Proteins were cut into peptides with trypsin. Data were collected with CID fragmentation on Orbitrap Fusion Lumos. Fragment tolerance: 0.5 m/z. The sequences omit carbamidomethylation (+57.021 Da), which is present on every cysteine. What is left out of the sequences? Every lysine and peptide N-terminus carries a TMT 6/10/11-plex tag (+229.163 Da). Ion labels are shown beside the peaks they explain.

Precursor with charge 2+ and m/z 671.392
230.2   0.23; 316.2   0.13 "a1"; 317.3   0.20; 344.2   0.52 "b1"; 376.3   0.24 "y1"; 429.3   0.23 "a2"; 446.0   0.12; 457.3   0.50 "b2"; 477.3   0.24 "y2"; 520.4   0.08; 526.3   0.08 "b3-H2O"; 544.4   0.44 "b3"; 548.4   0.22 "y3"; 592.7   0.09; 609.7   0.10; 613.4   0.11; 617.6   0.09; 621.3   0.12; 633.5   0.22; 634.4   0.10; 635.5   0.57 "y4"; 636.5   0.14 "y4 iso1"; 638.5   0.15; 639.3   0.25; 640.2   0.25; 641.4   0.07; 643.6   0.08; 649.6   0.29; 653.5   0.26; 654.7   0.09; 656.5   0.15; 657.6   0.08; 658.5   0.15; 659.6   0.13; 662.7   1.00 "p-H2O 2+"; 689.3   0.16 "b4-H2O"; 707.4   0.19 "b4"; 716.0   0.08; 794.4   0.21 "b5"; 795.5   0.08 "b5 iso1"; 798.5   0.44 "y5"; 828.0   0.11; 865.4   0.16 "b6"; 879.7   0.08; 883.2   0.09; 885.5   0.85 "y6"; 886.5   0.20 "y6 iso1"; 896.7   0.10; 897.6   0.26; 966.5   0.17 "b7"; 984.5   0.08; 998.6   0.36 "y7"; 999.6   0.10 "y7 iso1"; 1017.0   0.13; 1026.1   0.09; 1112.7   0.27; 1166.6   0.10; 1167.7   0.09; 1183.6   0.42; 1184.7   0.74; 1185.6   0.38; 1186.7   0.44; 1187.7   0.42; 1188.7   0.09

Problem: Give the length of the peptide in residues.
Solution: Peptide length = 8 residues.

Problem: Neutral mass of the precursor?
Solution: Applying (m/z − 1.00728) × 2 yields 1340.769 Da.

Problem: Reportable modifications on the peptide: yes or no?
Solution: None.

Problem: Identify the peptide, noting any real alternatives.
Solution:
  NLSYSATK 99%

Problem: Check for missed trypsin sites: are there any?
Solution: Zero.

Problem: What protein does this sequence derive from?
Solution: Nucleolin (Ncl, P09405), residues 493 to 500.

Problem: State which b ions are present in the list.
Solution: b1, b2, b3, b4, b5, b6 and b7.